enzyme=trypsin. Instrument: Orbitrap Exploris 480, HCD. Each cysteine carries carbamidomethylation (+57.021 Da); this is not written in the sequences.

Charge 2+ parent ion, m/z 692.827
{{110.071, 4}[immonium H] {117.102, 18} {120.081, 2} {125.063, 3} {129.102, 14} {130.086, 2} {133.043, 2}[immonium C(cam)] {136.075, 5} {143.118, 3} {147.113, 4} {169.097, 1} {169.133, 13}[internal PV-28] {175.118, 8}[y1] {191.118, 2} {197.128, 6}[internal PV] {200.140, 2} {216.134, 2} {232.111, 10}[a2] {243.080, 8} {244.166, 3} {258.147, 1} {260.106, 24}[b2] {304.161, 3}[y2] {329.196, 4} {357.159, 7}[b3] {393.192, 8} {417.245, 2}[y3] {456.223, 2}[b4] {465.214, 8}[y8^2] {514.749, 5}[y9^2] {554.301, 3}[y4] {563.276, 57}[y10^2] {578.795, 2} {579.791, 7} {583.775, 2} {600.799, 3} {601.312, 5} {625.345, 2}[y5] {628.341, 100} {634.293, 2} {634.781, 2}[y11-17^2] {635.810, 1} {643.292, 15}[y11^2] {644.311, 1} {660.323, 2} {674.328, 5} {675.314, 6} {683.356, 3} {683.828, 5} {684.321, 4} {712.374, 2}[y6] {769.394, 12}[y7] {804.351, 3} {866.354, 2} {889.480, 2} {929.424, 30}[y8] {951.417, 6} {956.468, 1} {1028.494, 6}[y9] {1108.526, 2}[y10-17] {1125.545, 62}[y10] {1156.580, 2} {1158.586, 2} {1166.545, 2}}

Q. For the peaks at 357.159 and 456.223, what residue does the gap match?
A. The distance between the peaks is 99.064, which fits the residue mass of valine (V), 99.068.

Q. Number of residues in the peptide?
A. A total of 12 residues.

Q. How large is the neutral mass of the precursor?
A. Neutral mass = 2 × (m/z − 1.00728) = 1383.639 Da.

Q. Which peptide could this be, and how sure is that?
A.
1. VCPVCGSAHIER - near certain, 99%

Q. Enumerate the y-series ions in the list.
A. y1, y2, y3, y4, y5, y6, y7, y8, y9, y10 and y11.